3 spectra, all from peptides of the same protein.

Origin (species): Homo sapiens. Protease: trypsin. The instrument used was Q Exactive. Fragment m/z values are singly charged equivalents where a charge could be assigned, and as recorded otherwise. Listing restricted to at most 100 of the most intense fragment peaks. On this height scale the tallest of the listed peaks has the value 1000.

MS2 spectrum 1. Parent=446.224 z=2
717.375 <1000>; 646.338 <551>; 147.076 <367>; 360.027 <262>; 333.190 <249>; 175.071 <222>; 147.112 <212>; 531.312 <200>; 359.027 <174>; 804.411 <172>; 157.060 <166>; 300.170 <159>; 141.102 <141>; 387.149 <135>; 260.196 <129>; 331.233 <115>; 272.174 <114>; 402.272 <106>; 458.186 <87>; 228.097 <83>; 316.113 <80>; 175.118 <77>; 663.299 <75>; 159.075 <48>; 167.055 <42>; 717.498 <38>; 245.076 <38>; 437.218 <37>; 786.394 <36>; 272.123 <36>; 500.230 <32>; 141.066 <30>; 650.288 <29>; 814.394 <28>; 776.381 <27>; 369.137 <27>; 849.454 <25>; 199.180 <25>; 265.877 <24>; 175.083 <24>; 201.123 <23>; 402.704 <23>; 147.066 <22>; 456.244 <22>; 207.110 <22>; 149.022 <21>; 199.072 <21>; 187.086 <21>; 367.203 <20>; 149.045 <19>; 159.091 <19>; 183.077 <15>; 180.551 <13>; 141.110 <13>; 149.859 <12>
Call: SSADEAALK (confidence 99%)
Annotation:
internal SA-H2O: 141.066
a2: 147.076
y1: 147.112
b2-H2O: 157.060
internal SA: 159.075
b2: 175.071
b3-H2O: 228.097
internal DE: 245.076
y2: 260.196
internal EAA: 272.123
internal ADE: 316.113
y3: 331.233
internal ADEA: 387.149
y4: 402.272
y8 2+: 402.704
precursor-H2O 2+: 437.218
y5: 531.312
y6: 646.338
y7: 717.375
y8-H2O: 786.394
y8: 804.411

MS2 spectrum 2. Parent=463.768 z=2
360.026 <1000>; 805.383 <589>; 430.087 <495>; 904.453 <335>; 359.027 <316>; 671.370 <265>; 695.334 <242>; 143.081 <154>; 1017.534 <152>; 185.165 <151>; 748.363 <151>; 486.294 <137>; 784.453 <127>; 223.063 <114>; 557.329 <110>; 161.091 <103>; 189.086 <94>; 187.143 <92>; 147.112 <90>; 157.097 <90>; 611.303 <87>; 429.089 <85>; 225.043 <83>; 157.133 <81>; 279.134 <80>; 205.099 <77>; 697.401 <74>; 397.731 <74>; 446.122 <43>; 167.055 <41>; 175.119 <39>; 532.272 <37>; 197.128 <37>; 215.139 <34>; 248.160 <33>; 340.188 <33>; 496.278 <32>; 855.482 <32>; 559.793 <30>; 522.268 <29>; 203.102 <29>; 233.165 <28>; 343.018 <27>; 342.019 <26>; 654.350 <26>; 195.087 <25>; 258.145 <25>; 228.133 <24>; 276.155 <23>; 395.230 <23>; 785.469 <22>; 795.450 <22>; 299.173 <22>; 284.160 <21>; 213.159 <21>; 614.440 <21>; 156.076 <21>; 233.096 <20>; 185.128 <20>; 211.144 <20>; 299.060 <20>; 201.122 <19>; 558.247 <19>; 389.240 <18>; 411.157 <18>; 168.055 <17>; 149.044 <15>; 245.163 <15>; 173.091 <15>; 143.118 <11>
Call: AALNAPIEK (confidence 99%)
Annotation:
b2: 143.081
y1: 147.112
y2-H2O: 258.145
y2: 276.155
y3: 389.240
y4: 486.294
y5: 557.329
y6-NH3: 654.350
y6: 671.370
y7: 784.453
y8: 855.482

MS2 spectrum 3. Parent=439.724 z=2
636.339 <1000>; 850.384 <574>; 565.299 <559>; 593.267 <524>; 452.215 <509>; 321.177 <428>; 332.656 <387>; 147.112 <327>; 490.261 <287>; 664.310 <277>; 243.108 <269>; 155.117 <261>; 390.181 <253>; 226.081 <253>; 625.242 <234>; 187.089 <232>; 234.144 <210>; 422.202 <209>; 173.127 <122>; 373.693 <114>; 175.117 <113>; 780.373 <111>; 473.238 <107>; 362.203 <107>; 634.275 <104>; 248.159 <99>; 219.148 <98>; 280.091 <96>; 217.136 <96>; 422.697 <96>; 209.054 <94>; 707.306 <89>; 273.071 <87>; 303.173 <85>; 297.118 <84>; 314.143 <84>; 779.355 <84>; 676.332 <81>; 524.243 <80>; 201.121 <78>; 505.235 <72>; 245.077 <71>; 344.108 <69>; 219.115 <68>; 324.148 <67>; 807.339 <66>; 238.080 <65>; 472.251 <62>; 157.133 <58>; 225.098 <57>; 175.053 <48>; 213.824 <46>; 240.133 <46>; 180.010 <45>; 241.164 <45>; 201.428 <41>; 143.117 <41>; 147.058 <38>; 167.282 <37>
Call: NQAIMSSK (confidence 99%)
Annotation:
y1: 147.112
b2-H2O: 225.098
b2-NH3: 226.081
y2: 234.144
b2: 243.108
b3-NH3: 297.118
b3: 314.143
y3: 321.177
y7-H2O 2+: 373.693
y4: 452.215
y5: 565.299
y6: 636.339

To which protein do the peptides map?
Methylcrotonoyl-CoA carboxylase beta chain, mitochondrial (MCCC2, Q9HCC0).

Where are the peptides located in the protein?
NQAIMSSK (197-204), SSADEAALK (498-506), AALNAPIEK (547-555).

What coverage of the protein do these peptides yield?
covered=26; length=563 residues; coverage=5%